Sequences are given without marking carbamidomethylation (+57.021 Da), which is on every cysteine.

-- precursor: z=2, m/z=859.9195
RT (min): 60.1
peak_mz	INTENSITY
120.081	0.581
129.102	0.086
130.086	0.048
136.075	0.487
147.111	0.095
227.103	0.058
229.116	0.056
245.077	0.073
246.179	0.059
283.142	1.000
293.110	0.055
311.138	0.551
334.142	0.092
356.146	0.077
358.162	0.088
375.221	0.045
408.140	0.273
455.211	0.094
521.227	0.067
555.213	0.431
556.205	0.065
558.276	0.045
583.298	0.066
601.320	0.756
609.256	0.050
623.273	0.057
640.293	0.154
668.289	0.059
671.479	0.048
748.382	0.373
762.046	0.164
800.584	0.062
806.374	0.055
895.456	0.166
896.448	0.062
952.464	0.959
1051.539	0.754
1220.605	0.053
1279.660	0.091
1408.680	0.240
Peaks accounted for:
- immonium F, 120.08
- y1-H2O, 129.10
- y1-NH3, 130.09
- immonium Y, 136.08
- y1, 147.11
- int PE, 227.10
- int DI, 229.12
- int ED, 245.08
- y2, 246.18
- a2, 283.14
- int YE, 293.11
- b2, 311.14
- int PEE, 356.15
- y3, 375.22
- int YED, 408.14
- int PEEV, 455.21
- b4, 555.21
- y5-H2O, 583.30
- y5, 601.32
- a5, 640.29
- b5, 668.29
- y6, 748.38
- b7-H2O, 806.37
- y7, 895.46
- y8, 952.46
- y9, 1051.54
- y11, 1279.66
- y12, 1408.68
Sequences that fit:
* FYEDIVGFFPEEVK (0.99)
PTMs: none; Share of listed intensity explained: 90%; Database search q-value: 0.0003; Organism: Bacillus subtilis

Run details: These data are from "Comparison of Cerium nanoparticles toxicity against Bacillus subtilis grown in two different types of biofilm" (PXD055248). The biological material was derived from Bacillus subtilis. Protease for the digest: trypsin. Spectra from Q Exactive.